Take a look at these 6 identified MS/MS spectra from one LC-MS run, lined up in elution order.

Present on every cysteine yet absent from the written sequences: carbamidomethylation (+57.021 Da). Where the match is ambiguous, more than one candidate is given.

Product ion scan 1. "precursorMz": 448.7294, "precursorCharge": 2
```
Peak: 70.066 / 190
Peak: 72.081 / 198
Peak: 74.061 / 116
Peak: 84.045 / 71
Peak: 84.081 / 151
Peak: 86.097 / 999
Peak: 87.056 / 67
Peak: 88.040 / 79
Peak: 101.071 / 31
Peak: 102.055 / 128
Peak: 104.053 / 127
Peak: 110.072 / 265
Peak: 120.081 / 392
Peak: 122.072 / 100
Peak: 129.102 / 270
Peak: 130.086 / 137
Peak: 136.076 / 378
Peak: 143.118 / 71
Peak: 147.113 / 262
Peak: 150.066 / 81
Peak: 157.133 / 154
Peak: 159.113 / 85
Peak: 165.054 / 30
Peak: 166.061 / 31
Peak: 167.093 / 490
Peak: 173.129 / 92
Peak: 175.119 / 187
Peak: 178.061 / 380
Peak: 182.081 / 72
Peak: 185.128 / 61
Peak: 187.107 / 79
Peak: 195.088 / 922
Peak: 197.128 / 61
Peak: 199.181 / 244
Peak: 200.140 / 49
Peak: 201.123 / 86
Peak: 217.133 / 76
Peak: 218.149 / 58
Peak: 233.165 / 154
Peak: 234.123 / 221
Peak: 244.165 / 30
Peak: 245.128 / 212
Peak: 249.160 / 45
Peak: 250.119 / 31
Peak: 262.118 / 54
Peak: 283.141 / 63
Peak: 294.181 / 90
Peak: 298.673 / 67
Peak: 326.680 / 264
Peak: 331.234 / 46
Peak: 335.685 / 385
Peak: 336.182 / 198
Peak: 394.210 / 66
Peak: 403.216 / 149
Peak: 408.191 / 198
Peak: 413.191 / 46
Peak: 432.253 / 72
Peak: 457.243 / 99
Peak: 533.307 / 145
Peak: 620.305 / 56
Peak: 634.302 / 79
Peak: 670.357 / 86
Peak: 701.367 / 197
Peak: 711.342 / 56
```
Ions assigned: [(147.113, "y1 +K"), (294.181, "y2 +F"), (457.243, "y3 +Y"), (701.367, "y5 +PF"), (195.088, "b2 +GH"), (129.102, "y1-H2O"), (130.086, "y1-NH3"), (167.093, "a2"), (408.191, "PFY internal"), (70.066, "Imm-P"), (84.081, "Imm-K-NH3"), (110.072, "Imm-H"), (120.081, "Imm-F"), (136.076, "Imm-Y")]
Likeliest peptide: GHPFYFK with an M+1 precursor - 90%
Share of listed intensity explained: 39% | Bonds covered: 4 of 6 | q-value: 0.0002 | Neutral mass: 895.444 Da (M+1 peak)

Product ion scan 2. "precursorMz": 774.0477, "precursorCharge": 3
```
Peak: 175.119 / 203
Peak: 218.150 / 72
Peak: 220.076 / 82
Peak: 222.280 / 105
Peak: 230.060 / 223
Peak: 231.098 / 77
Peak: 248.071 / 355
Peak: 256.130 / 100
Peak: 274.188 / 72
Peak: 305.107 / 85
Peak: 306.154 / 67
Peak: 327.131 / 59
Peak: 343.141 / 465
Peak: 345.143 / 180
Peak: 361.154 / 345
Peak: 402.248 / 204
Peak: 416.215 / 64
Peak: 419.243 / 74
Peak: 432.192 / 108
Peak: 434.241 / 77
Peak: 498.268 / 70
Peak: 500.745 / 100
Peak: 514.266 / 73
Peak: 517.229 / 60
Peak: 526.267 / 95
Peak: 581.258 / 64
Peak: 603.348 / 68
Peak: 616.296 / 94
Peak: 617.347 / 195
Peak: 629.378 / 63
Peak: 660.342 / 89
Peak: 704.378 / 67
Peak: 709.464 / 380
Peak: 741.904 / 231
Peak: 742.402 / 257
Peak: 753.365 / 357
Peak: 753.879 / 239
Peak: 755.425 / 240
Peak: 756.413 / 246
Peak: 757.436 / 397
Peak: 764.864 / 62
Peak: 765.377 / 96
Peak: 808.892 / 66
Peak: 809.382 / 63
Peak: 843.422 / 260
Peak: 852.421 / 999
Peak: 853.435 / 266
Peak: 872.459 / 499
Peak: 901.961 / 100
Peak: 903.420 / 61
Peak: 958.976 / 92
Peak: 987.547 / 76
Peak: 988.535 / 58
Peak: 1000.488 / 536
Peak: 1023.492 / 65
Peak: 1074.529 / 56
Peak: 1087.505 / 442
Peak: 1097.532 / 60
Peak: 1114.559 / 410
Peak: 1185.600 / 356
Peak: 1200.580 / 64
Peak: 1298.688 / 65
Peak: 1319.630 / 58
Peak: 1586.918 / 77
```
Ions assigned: [(218.150, "y2 +AK"), (903.420, "y9"), (1000.488, "y10 +P"), (500.745, "y10++"), (1087.505, "y11 +S"), (1200.580, "y12 +I"), (753.365, "y15++ +PAH"), (852.421, "y17++ +PT"), (901.961, "y18++ +V"), (958.976, "y19++ +N"), (1023.492, "y20++ +E"), (517.229, "b5"), (616.296, "b6 +V"), (660.342, "b13++"), (1319.630, "y13-H2O"), (843.422, "y17-H2O++"), (256.130, "b3-H2O"), (327.131, "TEN-H2O internal"), (345.143, "TEN internal"), (419.243, "PAHI internal"), (617.347, "PTPAHI internal")]
Likeliest peptide: ATTENVPTPAHISPPSNSQGDAK with an M+1 precursor - 90%
Share of listed intensity explained: 36% | Bonds covered: 10 of 22 | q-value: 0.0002 | Neutral mass: 2319.121 Da (M+1 peak)

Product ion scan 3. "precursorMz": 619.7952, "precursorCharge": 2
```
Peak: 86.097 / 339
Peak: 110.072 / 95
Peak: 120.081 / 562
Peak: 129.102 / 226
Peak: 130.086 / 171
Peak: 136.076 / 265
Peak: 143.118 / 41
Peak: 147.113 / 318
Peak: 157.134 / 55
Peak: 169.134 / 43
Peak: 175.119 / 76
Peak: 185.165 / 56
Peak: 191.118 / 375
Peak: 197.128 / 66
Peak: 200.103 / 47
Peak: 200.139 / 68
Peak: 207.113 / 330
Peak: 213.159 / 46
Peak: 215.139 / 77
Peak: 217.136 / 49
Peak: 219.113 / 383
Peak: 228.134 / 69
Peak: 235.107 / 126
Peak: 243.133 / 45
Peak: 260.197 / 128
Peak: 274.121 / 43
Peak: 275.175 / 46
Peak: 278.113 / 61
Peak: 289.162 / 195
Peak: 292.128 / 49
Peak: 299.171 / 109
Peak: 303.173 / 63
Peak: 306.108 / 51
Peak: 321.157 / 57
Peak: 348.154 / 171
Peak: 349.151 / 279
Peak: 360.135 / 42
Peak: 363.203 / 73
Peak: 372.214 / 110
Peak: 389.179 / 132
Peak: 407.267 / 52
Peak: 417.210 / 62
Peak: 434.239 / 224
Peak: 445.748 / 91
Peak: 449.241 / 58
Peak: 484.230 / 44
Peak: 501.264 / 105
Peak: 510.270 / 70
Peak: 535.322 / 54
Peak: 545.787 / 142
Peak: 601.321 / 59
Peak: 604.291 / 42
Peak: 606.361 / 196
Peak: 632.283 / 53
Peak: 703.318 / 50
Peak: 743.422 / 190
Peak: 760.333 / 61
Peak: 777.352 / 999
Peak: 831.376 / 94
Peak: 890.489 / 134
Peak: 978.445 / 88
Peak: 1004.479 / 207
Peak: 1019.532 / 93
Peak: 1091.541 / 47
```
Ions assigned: [(175.119, "y1 +R"), (289.162, "y2 +N"), (777.352, "y6"), (389.179, "y6++"), (1004.479, "y9 +GGI"), (235.107, "b2 +AY"), (292.128, "b3 +G"), (349.151, "b4 +G"), (274.121, "b3-H2O"), (207.113, "a2"), (321.157, "a4"), (228.134, "GGI internal"), (278.113, "YGG internal"), (86.097, "Imm-L/I"), (120.081, "Imm-F"), (136.076, "Imm-Y")]
Likeliest peptide: AYGGIPFEDNR - 99%
Share of listed intensity explained: 43% | Bonds covered: 6 of 10 | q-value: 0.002 | Neutral mass: 1237.576 Da

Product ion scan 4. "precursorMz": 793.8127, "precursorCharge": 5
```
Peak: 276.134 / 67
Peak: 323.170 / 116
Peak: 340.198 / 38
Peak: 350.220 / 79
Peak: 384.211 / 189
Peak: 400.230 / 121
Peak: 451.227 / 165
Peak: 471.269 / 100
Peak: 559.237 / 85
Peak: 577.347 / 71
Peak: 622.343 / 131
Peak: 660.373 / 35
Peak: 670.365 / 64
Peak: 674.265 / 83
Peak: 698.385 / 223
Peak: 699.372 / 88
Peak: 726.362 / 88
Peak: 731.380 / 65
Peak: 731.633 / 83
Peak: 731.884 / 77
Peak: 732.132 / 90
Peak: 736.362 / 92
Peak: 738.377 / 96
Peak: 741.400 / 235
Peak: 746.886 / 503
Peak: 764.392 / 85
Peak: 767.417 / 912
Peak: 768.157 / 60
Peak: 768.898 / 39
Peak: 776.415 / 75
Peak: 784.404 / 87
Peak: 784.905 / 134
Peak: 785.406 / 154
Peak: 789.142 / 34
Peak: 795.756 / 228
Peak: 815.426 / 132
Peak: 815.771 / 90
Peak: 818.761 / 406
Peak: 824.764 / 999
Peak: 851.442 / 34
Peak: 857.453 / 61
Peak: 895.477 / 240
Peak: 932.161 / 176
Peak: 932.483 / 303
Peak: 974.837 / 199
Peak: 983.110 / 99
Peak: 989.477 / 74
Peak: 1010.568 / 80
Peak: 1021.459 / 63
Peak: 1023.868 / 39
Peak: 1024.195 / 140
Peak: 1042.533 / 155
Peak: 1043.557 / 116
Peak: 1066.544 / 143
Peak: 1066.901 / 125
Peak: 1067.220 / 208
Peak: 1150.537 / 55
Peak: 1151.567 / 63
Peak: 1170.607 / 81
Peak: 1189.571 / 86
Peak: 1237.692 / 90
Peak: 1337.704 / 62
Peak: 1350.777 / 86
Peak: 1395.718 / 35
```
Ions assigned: [(400.230, "y3 +PQR"), (471.269, "y4 +A"), (670.365, "y6 +AQ"), (767.417, "y7 +P"), (384.211, "y7++"), (895.477, "y8 +Q"), (1042.533, "y9 +F"), (1170.607, "y10 +Q"), (1395.718, "y12 +PQ"), (746.886, "y13++ +P"), (622.343, "b16+++"), (698.385, "b18+++ +LD"), (741.400, "b19+++ +E"), (795.756, "b20+++ +Y"), (824.764, "b21+++ +S"), (932.161, "b24+++ +PPQ"), (974.837, "b25+++ +Q"), (1023.868, "b26+++ +F"), (1066.544, "b27+++ +Q"), (738.377, "y13-NH3++"), (276.134, "QF internal"), (323.170, "PQP internal"), (726.362, "PPQQFQ internal"), (1024.195, "b26+++ 13C")]
Likeliest peptide: RPQAVRPRPQPQPQIDLDEYSPPQQFQPAQAPQR with an M+1 precursor - 85%
Share of listed intensity explained: 57% | Bonds covered: 13 of 33 | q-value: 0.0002 | Neutral mass: 3964.027 Da (M+1 peak)

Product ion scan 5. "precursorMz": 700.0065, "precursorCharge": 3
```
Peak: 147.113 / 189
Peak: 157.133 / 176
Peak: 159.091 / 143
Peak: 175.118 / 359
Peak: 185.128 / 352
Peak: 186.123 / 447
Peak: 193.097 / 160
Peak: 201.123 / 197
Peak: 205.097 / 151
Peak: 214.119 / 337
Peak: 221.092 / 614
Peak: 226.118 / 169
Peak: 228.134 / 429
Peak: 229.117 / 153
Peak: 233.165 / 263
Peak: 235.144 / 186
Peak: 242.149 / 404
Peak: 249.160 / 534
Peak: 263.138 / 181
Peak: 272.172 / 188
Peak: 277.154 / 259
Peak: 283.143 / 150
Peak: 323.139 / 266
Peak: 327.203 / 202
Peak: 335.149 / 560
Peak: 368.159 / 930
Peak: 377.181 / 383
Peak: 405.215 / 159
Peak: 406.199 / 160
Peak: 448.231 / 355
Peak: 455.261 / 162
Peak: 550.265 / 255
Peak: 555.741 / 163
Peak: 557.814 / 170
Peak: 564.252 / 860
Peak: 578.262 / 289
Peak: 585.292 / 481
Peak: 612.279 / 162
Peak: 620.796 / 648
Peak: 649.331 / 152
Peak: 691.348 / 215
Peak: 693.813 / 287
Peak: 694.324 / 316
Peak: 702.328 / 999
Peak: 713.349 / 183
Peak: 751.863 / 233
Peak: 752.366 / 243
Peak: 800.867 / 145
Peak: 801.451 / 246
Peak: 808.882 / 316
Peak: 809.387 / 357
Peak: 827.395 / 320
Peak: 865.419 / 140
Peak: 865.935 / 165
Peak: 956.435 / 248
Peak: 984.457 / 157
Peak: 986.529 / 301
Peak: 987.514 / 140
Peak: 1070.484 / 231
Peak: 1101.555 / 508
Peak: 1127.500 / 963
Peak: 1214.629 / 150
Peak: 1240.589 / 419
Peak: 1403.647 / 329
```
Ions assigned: [(175.118, "y1 +R"), (335.149, "y2 +C"), (448.231, "y3 +I"), (585.292, "y4 +H"), (713.349, "y5 +Q"), (827.395, "y6 +N"), (956.435, "y7 +E"), (1070.484, "y8 +N"), (1127.500, "y9 +G"), (564.252, "y9++"), (1240.589, "y10 +L"), (620.796, "y10++"), (1403.647, "y11 +Y"), (702.328, "y11++"), (751.863, "y12++ +V"), (808.882, "y13++ +N"), (865.419, "y14++ +L"), (221.092, "b2 +YG"), (368.159, "b3 +F"), (555.741, "y9-NH3++"), (612.279, "y10-NH3++"), (693.813, "y11-NH3++"), (578.262, "b5-NH3"), (193.097, "a2"), (186.123, "NV-CO internal"), (205.097, "GF internal"), (214.119, "NV internal"), (228.134, "LN internal"), (235.144, "VY-CO internal"), (249.160, "YL-CO internal"), (263.138, "VY internal"), (277.154, "YL internal"), (327.203, "LNV internal"), (377.181, "NVY internal"), (752.366, "y12++ 13C"), (809.387, "y13++ 13C")]
Likeliest peptide: YGFLNVYLGNENQHICR with an M+1 precursor - 99%
Share of listed intensity explained: 70% | Bonds covered: 15 of 16 | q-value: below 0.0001 | Neutral mass: 2096.998 Da (M+1 peak)

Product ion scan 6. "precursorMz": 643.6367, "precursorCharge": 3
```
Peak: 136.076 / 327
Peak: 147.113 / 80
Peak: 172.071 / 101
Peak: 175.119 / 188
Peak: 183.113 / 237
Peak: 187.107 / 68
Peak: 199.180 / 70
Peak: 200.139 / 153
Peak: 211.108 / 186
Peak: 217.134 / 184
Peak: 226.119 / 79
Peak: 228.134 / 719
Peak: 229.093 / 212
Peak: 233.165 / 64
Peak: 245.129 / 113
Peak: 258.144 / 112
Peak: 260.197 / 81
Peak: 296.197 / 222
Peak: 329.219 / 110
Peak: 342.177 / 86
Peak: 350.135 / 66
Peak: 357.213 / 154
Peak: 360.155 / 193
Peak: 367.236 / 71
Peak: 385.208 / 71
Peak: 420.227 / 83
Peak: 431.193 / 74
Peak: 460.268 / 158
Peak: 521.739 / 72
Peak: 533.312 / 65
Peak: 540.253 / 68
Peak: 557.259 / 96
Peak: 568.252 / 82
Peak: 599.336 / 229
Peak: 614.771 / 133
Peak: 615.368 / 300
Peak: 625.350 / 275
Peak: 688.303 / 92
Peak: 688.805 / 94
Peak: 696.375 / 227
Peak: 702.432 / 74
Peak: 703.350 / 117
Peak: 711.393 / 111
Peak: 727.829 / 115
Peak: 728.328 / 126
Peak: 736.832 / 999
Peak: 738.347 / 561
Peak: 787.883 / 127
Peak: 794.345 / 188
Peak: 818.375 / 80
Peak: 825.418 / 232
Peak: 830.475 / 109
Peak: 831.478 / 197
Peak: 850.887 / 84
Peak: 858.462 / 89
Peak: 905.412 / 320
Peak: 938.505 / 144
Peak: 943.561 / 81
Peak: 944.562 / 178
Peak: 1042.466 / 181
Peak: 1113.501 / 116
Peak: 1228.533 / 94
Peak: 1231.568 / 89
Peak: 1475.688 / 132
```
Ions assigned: [(175.119, "y1 +R"), (460.268, "y3 +VW"), (703.350, "y5 +QD"), (818.375, "y6 +D"), (905.412, "y7 +S"), (1042.466, "y8 +H"), (521.739, "y8++"), (1113.501, "y9 +A"), (557.259, "y9++"), (1228.533, "y10 +D"), (614.771, "y10++"), (688.303, "y11++ +F"), (736.832, "y12++ +P"), (794.345, "y13++ +D"), (850.887, "y14++ +L"), (228.134, "b2 +LN"), (727.829, "y12-H2O++"), (211.108, "b2-NH3"), (200.139, "a2"), (217.134, "PF-CO internal"), (245.129, "PF internal"), (360.155, "DPF internal"), (431.193, "PFDA internal"), (568.252, "PFDAH internal"), (688.805, "y11++ 13C"), (728.328, "y12-H2O++ 13C")]
Likeliest peptide: LNLDPFDAHSDQDVWR with an M+1 precursor - 99%
Share of listed intensity explained: 47% | Bonds covered: 12 of 15 | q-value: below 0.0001 | Neutral mass: 1927.888 Da (M+1 peak)

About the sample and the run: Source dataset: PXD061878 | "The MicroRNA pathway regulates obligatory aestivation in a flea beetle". In terms of species, the sample is from Psylliodes chrysocephalus. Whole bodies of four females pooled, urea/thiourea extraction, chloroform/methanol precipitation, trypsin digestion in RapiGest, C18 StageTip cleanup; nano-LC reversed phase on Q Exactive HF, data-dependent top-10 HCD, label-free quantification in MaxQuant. The sample: material: whole body, adult females (pool of 4). Digestion enzyme: trypsin. Fragmentation type: HCD.